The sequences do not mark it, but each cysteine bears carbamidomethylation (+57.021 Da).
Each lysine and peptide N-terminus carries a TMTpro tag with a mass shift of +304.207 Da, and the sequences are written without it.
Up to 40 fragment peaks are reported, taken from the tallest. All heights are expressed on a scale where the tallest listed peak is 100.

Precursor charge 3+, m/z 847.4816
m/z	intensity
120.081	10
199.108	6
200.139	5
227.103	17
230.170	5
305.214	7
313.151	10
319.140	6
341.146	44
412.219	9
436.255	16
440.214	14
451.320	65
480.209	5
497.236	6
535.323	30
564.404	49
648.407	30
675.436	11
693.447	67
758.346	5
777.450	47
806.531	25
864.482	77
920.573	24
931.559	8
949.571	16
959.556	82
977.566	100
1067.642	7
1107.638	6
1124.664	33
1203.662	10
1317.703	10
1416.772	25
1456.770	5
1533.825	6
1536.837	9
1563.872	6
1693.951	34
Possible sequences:
1) MVLESLPENVGFNIEIK (0.99)
Modifications: only the fixed ones
Chemical formula: C103[13C]14H192N22[15N]4O33S
Monoisotopic mass: 2539.4217 Da
Mass error: +0.5 ppm
Intensity explained: 90%
Precursor neutral mass: 2539.423 Da
Residues whose order the peaks leave open: P7-E8
What each peak is:
immonium F: 120.081
internal-PE-CO: 199.108
internal-PE: 227.103
tag ion: 305.214
internal-GFN: 319.140
internal-PEN: 341.146
b1: 436.255
internal-PENV: 440.214
y1: 451.320
internal-PENVG: 497.236
b2: 535.323
y2: 564.404
b3: 648.407
y3-H2O: 675.436
y3: 693.447
b4: 777.450
y4: 806.531
b5: 864.482
y5: 920.573
a6: 949.571
b6-H2O: 959.556
b6: 977.566
y6: 1067.642
y7-NH3: 1107.638
y7: 1124.664
b8: 1203.662
b9: 1317.703
b10: 1416.772
b11-NH3: 1456.770
y11: 1563.872

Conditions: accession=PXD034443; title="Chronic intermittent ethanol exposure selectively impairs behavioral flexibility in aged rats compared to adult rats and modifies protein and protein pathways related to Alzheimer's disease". The sample material stems from Rattus norvegicus. Proteolytic enzyme: trypsin. Which instrument? Q Exactive HF.